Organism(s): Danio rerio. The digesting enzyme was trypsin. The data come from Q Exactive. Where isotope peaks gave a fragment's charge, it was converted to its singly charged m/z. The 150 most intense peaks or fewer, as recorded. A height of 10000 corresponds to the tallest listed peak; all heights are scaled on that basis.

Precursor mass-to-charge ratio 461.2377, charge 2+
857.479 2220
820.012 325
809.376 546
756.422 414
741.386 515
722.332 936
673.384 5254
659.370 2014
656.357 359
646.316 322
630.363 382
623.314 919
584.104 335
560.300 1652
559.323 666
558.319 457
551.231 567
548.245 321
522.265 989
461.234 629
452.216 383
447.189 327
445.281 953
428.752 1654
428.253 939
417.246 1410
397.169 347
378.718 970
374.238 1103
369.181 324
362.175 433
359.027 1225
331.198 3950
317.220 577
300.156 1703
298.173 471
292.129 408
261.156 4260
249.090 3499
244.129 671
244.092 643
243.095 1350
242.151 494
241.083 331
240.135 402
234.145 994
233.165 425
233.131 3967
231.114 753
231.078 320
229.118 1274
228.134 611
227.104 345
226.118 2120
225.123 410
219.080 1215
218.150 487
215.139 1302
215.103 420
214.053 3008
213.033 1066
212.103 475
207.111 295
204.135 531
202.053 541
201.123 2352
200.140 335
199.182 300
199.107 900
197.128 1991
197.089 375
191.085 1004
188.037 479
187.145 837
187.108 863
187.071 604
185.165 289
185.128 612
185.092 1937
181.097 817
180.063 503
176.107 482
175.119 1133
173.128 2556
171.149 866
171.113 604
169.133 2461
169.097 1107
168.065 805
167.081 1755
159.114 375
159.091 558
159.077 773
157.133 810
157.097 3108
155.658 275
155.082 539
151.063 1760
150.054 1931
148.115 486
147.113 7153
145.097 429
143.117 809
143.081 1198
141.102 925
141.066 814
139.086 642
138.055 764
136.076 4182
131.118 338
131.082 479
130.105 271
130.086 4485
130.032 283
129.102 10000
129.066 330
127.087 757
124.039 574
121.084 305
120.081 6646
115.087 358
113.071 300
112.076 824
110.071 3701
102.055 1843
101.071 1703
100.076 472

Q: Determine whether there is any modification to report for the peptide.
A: Yes, the peptide carries oxidation on M2.

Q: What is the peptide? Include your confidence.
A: TM(ox)LDALNK (confidence 99%)

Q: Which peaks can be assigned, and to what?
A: 129.102 (y1-H2O); 130.086 (y1-NH3); 130.105 (y1-H2O M+1); 147.113 (y1); 148.115 (y1 M+1); 185.092 (b2-CH4SO); 231.078 (b2-H2O); 244.129 (y2-NH3); 249.090 (b2); 261.156 (y2); 298.173 (b3-CH4SO); 300.156 (internal LDA); 362.175 (b3); 374.238 (y3); 428.253 (y4-NH3); 445.281 (y4); 447.189 (internal M(ox)LDA); 548.245 (b5); 560.300 (y5); 656.357 (y6-NH3); 673.384 (y6); 756.422 (y7-CH4SO)